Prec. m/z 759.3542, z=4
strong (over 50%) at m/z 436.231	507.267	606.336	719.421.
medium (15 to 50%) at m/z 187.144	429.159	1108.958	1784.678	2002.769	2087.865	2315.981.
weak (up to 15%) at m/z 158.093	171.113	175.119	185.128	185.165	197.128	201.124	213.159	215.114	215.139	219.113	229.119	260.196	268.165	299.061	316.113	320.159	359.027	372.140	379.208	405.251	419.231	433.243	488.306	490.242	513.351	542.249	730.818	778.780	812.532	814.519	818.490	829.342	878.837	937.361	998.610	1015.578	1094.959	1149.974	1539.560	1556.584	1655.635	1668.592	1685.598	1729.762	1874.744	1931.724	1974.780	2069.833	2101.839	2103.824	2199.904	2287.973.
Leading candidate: ITAFVPNDGC[+57.0215]LNFIEENDEVLVAGFGR with a calcium ion in place of two protons (+37.947 Da) (unlocalised)
Reliability: 0.40
Also possible: none of these, probability 0.60
Peak labels: 507.267 y5, 606.336 y6, 436.231 y4, 719.421 y7, 2087.865 b18, 2315.981 b20, 187.144 a2, 197.128 b2-H2O, 268.165 b3-H2O, 175.119 y1, 185.165 VL-CO internal, 2287.973 a20, 818.490 y8, 215.139 b2, 320.159 TAF internal, 2199.904 b19-NH3, 405.251 a4, 419.231 TAFV internal, 1729.762 b15, 215.114 y2-NH3, 379.208 y3, 213.159 VL internal, 201.124 EV-CO internal, 158.093 y1-NH3, 490.242 y5-NH3, 219.113 AF internal, 171.113 VA internal, 433.243 b4, 229.119 EV internal

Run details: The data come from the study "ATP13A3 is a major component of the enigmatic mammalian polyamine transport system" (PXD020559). The sample was sourced from Cricetulus griseus. Sample conditions: strain: CHO cells; material: cells; extract: membrane fraction. For digestion, trypsin was used. MS instrument: Q Exactive HF. Processing: isotope clusters collapsed and converted to charge 1; other peaks left as measured.